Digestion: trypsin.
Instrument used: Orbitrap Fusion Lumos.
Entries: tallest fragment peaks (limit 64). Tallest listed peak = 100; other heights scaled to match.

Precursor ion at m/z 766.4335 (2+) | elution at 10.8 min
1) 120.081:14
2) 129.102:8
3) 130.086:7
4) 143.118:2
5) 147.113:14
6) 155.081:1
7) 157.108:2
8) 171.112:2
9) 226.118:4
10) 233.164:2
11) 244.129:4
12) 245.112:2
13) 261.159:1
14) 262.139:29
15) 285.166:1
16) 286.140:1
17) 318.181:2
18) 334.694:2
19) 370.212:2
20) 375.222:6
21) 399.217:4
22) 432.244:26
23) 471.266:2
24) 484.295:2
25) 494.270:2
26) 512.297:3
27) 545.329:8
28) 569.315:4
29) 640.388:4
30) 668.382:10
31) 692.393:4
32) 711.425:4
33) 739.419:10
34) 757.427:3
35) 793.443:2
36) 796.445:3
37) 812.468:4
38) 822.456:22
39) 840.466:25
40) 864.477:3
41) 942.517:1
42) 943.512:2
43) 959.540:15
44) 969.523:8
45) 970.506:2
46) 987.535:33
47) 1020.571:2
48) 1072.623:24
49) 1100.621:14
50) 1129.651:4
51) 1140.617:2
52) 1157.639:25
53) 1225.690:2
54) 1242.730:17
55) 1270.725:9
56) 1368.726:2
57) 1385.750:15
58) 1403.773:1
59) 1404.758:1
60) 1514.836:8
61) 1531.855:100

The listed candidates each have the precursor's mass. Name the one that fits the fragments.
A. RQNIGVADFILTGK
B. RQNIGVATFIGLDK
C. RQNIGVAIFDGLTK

B fits best.

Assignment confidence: 0.99
Ion assignments: parent at 1531.855, b9 at 987.535, y2 at 262.139, y4 at 432.244, b11 at 1157.639, b8 at 840.466, a10 at 1072.623, b8-H2O at 822.456, a12 at 1242.730, a9 at 959.540, b13 at 1385.750, y1 at 147.113, imm F at 120.081, b10 at 1100.621, b7 at 739.419, b6 at 668.382, b12 at 1270.725, y1-H2O at 129.102, b9-H2O at 969.523, y5 at 545.329, y1-NH3 at 130.086, y3 at 375.222, y6 at 692.393, a8 at 812.468, a11 at 1129.651, y2-H2O at 244.129, b5 at 569.315, a6 at 640.388, a7 at 711.425, b4 at 512.297, parent-H2O(2+) at 757.427, y8 at 864.477, b9-NH3 at 970.506, b11-NH3 at 1140.617, a4 at 484.295, IG internal at 171.112, y7 at 793.443, b13-NH3 at 1368.726, b9(2+) at 494.270, y10 at 1020.571, IG-CO internal at 143.118, b7(2+) at 370.212, FIG internal at 318.181, FI-CO internal at 233.164, y2-NH3 at 245.112, GLD internal at 286.140, b2 at 285.166, FI internal at 261.159